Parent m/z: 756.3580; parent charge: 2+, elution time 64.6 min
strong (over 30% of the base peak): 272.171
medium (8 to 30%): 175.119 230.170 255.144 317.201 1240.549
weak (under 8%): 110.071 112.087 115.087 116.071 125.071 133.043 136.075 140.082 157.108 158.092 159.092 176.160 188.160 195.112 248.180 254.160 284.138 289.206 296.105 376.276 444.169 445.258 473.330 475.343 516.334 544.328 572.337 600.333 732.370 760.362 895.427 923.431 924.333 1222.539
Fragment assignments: 175.119: y1 +R; 272.171: y2 +P; 317.201: b1 +[+229.1629]-S; 600.333: b3 +PW; 760.362: b4 +C[+57.0215]; 923.431: b5 +Y; 1240.549: b8 +TTD; 157.108: y1-H2O; 158.092: y1-NH3; 254.160: y2-H2O; 255.144: y2-NH3; 1222.539: b8-H2O; 289.206: a1; 572.337: a3; 732.370: a4; 895.427: a5; 284.138: int(PW); 444.169: int(PWC[+57.0215]); 112.087: imm. R-NH3; 133.043: imm. C(cam); 136.075: imm. Y; 159.092: imm. W; 230.170: whole tag
Top candidate: [+229.1629]-SPWC[+57.0215]YTTDPR, confident, 99%
Mods: a TMT 6/10/11-plex tag on the N-terminus and carbamidomethylation on C4
Matched intensity: 86%
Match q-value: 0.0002

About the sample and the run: Organism of origin: Bos taurus. Conditions of this sample: strain: Holstein; material: blood plasma. The digesting enzyme was trypsin. The data come from Q Exactive Plus.